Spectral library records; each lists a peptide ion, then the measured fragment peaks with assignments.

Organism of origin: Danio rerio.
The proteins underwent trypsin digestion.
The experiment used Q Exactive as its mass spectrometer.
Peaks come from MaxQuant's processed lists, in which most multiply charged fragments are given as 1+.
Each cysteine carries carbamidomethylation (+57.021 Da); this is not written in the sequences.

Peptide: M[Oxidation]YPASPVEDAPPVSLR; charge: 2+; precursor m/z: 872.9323
101.07; 2.13
110.07; 2.65
120.08; 3.31
129.10; 2.03
136.08; 6.98 [immonium Y]
141.10; 4.44 [internal PA-CO]
159.08; 3.04 [internal AS]
169.10; 14.66 [internal PA]
169.13; 7.14 [internal PV-CO]
175.12; 9.29 [y1]
197.13; 6.11 [internal PV]
219.11; 11.31
228.13; 5.18
238.12; 5.73 [internal PAS-H2O]
256.13; 31.01 [internal PAS]
266.15; 2.31 [internal APP]
283.11; 55.86 [a2]
311.11; 18.58 [b2]
375.23; 3.97 [y3]
408.16; 7.05 [b3]
479.20; 3.59 [b4]
512.23; 3.01 [internal PVEDA]
538.24; 3.52 [a5]
548.22; 4.99 [b5-H2O]
566.23; 4.31 [b5]
571.36; 3.02 [y5]
581.30; 2.49 [internal PASPVE]
668.41; 37.89 [y6]
739.45; 37.28 [y7]
767.35; 2.14
841.92; 1.99
854.47; 17.36 [y8]
983.51; 20.08 [y9]
1082.57; 5.64
1179.64; 100.00 [y11]
1248.65; 9.03 [y12-H2O]
1266.67; 26.78 [y12]
1337.69; 7.11
1434.76; 57.32 [y14]
1436.74; 4.24
Estimated probability: 0.99

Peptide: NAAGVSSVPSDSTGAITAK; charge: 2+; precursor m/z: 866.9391
129.10; 3.72 [y1-H2O]
147.11; 3.07 [y1]
158.09; 5.56 [a2]
175.12; 2.22
186.09; 16.74 [b2]
218.15; 2.18 [y2]
240.10; 3.39 [b3-NH3]
240.13; 2.20
257.12; 13.68 [b3]
271.14; 2.35
297.12; 5.40 [b4-NH3]
300.12; 2.07 [internal PSD]
311.17; 4.04
314.15; 25.68 [b4]
319.20; 3.81 [y3]
368.19; 6.37
385.22; 7.15 [a5]
396.19; 4.53 [b5-NH3]
413.21; 11.75 [b5]
432.28; 2.92 [y4]
465.21; 2.10
482.24; 5.77 [b6-H2O]
500.25; 2.09 [b6]
524.27; 2.14 [y11²⁺]
552.25; 3.69
560.34; 2.97 [y6]
569.27; 3.03 [b7-H2O]
616.25; 4.88
650.32; 2.08
651.31; 2.75
668.34; 4.56 [b8-H2O]
729.33; 4.65
748.42; 5.03 [y8]
1029.51; 3.02 [y11-H2O]
1047.53; 100.00 [y11]
1146.60; 5.33 [y12]
1147.59; 3.62
1233.64; 5.23 [y13]
1234.63; 4.63
1320.66; 29.15 [y14]
Estimated probability: 0.99

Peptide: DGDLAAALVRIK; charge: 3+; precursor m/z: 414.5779
115.09; 22.74 [internal AA-CO]
119.09; 9.27
120.08; 6.74
127.05; 22.35
129.10; 7.70 [y1-H2O]
130.07; 4.00
130.09; 6.25 [y1-NH3]
143.08; 30.98 [internal AA]
145.06; 34.67 [a2]
147.11; 9.09 [y1]
157.13; 19.92 [internal LA-CO]
159.09; 6.11
170.06; 17.60
173.06; 43.92 [b2]
185.13; 20.12 [internal LA]
198.09; 8.72
201.12; 28.64 [internal DL-CO]
214.12; 14.04 [internal AAA]
216.10; 4.70
229.12; 16.05 [internal DL]
229.15; 24.38
253.05; 4.71
256.17; 7.44 [internal LAA]
270.07; 6.20 [b3-H2O]
286.14; 5.32 [internal GDL]
288.08; 30.27 [b3]
296.12; 5.46
300.16; 8.69 [internal DLA]
327.20; 4.17 [internal LAAA]
387.27; 3.57
398.21; 9.80
416.30; 17.32 [y3]
500.35; 3.75
515.37; 50.15 [y4]
571.39; 3.99
628.45; 63.43 [y5]
699.49; 100.00 [y6]
770.52; 90.04 [y7]
841.56; 62.16 [y8]
954.65; 11.63 [y9]
Estimated probability: 0.99

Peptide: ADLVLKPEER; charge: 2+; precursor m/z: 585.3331
101.07; 7.29
102.06; 11.66 [immonium E]
110.07; 13.55
120.08; 32.03
129.10; 100.00
130.09; 26.46
136.08; 20.70
141.10; 7.20
147.11; 39.04
177.10; 16.25
185.16; 15.93
186.03; 8.09
186.12; 17.90
187.11; 17.40
201.12; 8.76
213.16; 9.32
215.10; 12.19
215.14; 7.39
242.19; 7.52
243.10; 8.38
244.16; 23.72
248.16; 7.30
260.20; 7.76
300.15; 31.91 [b3]
300.22; 9.14
304.16; 15.71 [y2]
354.13; 21.53
399.22; 7.86 [b4]
406.70; 7.78
530.26; 39.09 [y4]
627.35; 8.27
658.35; 20.35 [y5]
698.32; 7.45
771.43; 42.07 [y6]
773.86; 13.22
859.47; 9.14
870.50; 14.07 [y7]
983.58; 12.05 [y8]
984.52; 8.83
1549.78; 47.14
Estimated probability: 0.90

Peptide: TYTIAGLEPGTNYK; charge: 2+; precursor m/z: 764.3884
101.07; 9.61
110.07; 13.10
120.08; 9.99
129.10; 9.61 [y1-H2O]
136.08; 33.15 [immonium Y]
143.12; 7.75
147.11; 15.15 [y1]
157.13; 9.59 [internal IA-CO]
159.09; 8.08
175.12; 30.13
185.13; 14.62 [internal IA]
187.14; 57.08 [internal TI-CO]
197.13; 7.39 [internal TI-H2O]
199.18; 7.42
201.12; 7.73
215.14; 27.03 [internal TI]
235.14; 6.79
237.12; 46.78 [a2]
256.17; 6.55
263.14; 11.40
265.12; 33.86 [b2]
304.13; 6.54
322.14; 6.81
330.13; 6.50
330.17; 18.77
348.16; 30.22 [b3-H2O]
366.17; 19.75 [b3]
461.24; 6.42 [y8²⁺]
679.34; 79.35 [y6]
790.37; 7.50 [y7-H2O]
808.38; 11.57 [y7]
859.46; 6.47
978.49; 39.55 [y9]
1020.48; 7.40
1049.52; 42.72 [y10]
1248.57; 8.42
1263.64; 12.74
1466.62; 10.50
1508.64; 32.57
1526.65; 100.00
Estimated probability: 0.99